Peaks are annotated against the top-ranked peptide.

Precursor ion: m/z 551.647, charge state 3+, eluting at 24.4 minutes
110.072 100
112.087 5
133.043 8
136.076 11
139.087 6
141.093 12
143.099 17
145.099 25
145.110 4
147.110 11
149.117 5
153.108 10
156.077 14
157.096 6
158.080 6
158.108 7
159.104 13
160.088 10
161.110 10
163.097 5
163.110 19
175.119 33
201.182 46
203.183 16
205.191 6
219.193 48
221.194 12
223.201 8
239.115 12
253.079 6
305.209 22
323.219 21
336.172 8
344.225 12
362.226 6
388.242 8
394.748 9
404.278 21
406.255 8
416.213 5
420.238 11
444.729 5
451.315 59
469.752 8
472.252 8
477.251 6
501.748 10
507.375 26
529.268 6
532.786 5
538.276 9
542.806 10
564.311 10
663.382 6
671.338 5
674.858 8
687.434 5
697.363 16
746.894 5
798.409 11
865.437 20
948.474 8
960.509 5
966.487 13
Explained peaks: 451.315 is y1; 687.434 is y3; 344.225 is y3^2; 394.748 is y4^2; 404.278 is b1; 564.311 is b2; 663.382 is b3; 865.437 is b5; 966.487 is b6; 948.474 is b6-H2O; 110.072 is imm. H; 133.043 is imm. C(cam); 305.209 is whole tag
First choice: [iTRAQ8plex]-VC[Carbamidomethyl]VSDTHVK[iTRAQ8plex]
Chance of being right: 0.98
Modified residues: an iTRAQ 8-plex tag on the N-terminus, carbamidomethylation on C2 and an iTRAQ 8-plex tag on K9
Formula: C57[13C]14H121N19[15N]2O21S
Share of listed intensity explained: 33%
Protein match: Putative metallophosphoesterase MPPED2-like isoform X2 (C7M84_025571, A0A423TXU7)
Location: 44-52
Taxon: Penaeus vannamei
Precursor neutral mass: 1651.919 Da
Termini: one end was not made by the enzyme

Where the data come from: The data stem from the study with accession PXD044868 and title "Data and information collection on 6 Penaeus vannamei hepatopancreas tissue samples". organism=Penaeus vannamei. Sample conditions: material: hepatopancreas; treatment: white spot syndrome virus infection; time: 12 h post infection. The protease used was trypsin. Recorded on Q Exactive HF.